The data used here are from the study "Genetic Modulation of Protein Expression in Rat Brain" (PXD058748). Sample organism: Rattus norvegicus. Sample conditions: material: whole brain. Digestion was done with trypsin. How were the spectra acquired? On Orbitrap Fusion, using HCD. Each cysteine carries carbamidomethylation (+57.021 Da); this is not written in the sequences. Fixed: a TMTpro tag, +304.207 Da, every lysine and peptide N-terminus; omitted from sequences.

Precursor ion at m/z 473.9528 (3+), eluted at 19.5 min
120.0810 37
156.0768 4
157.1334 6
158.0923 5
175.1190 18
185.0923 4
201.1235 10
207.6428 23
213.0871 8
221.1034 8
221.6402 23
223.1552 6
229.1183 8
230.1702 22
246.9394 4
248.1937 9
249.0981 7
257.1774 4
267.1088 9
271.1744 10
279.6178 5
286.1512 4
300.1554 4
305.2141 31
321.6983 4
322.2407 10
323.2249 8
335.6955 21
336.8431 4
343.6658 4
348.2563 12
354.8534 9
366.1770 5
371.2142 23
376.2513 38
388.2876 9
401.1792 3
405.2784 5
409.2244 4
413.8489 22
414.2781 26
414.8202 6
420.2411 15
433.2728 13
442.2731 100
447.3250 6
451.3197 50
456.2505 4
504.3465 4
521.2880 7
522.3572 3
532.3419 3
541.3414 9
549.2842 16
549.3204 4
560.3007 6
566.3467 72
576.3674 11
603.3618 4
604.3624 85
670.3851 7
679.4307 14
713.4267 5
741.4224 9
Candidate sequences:
1) HVEAIDK (prob. 0.98)
Calculated mass: 1418.8379 Da; Intensity explained: 44%; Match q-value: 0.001; From protein: Leucine-rich repeat-containing protein 1 (Lrrc1, G3V6R4); Residues: 108-114; Measured neutral mass: 1418.837 Da; Order taken from the database: none
Peaks accounted for: y1+ = 451.3197, y2+ = 566.3467, y3+ = 679.4307, b1+ = 442.2731, b1++ = 221.6402, b2+ = 541.3414, b2++ = 271.1744, b3+ = 670.3851, b3++ = 335.6955, b4+ = 741.4224, b4++ = 371.2142, y2-NH3+ = 549.3204, a1+ = 414.2781, a4+ = 713.4267, int(VEA) = 300.1554, intact tag = 305.2141